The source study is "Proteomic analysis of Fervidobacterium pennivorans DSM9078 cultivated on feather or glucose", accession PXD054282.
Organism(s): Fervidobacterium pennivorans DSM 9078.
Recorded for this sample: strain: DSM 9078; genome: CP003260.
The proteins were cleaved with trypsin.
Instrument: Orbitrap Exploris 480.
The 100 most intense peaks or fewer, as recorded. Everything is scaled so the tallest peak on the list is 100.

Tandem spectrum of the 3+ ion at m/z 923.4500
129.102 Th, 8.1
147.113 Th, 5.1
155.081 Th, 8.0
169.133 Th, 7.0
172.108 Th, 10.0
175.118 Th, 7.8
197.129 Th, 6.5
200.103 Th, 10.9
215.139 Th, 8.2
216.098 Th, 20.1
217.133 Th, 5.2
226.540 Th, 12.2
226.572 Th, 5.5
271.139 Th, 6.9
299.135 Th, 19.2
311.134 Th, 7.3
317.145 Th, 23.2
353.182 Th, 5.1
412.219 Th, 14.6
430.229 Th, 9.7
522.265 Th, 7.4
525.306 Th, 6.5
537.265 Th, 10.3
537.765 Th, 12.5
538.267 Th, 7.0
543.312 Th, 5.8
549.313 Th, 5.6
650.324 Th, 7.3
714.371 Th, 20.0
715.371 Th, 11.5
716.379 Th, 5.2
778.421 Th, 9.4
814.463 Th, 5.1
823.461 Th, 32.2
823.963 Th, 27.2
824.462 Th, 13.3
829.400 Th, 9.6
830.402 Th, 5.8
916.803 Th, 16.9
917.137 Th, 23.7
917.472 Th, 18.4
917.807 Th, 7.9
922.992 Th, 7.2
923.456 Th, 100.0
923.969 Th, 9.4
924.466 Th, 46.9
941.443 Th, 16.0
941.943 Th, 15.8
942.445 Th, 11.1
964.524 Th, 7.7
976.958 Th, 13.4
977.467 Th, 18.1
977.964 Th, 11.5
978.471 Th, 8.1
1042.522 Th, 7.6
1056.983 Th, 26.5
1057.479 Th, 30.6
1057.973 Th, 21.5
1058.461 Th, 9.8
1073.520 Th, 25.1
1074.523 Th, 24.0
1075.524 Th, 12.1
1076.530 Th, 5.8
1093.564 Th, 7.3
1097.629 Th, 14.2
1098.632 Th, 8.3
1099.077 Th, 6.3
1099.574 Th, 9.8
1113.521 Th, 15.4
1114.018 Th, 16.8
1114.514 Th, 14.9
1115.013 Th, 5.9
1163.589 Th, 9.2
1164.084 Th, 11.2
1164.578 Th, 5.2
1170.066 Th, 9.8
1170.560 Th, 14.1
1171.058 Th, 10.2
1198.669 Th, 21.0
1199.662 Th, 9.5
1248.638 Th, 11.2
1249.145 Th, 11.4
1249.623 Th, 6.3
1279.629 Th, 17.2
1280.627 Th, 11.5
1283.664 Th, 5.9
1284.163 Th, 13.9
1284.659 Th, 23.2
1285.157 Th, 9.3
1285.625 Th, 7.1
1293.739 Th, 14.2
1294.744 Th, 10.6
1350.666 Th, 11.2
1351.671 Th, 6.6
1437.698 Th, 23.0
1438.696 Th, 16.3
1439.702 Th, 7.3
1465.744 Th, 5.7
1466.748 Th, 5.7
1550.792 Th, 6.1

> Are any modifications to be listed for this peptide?
Yes, carbamidomethylation on C7 and carbamidomethylation on C12.

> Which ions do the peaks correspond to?
175.12 is y1, 216.10 is b2, 299.14 is b3-H2O, 317.15 is b3, 412.22 is b4-H2O, 430.23 is b4, 522.27 is y4, 525.31 is b5-H2O, 543.31 is b5, 650.32 is y5, 778.42 is y6, 941.44 is y18++, 941.94 is y18++ isotope, 942.45 is y18++ 2nd isotope, 964.52 is y8, 976.96 is y19++, 977.47 is y19++ isotope, 977.96 is y19++ 2nd isotope, 978.47 is y19++ 3rd isotope, 1056.98 is y20++, 1057.48 is y20++ isotope, 1057.97 is y20++ 2nd isotope, 1093.56 is y9, 1113.52 is y21++, 1114.02 is y21++ isotope, 1114.51 is y21++ 2nd isotope, 1115.01 is y21++ 3rd isotope, 1170.07 is y22++, 1170.56 is y22++ isotope, 1171.06 is y22++ 2nd isotope, 1279.63 is y11, 1280.63 is y11 isotope, 1350.67 is y12, 1351.67 is y12 isotope, 1437.70 is y13, 1438.70 is y13 isotope, 1439.70 is y13 2nd isotope, 1550.79 is y14

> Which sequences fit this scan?
TNTILIC(+57.02)AGGGC(+57.02)ISAGEESVKQAFER
Posterior probability: 99%